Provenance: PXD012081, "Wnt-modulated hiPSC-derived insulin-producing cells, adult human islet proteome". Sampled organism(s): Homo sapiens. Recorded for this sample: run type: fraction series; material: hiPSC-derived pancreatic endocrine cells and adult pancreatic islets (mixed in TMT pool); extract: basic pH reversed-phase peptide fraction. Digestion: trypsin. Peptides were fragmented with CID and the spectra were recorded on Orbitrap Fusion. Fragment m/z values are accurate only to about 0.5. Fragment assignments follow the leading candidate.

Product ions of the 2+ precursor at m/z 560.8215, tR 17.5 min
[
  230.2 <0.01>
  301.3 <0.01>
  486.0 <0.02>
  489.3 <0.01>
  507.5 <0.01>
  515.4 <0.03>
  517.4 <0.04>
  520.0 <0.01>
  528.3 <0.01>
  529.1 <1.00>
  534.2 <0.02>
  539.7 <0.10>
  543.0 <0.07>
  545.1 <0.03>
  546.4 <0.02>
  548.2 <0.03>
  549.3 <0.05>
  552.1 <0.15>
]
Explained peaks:
  552.1 p-18(2+)
Best hit: (tmt)-VAAM(ox)SVAAR
Confidence: 60%
Alternative assignments: other, probability 40%
Measured neutral mass: 1119.628 Da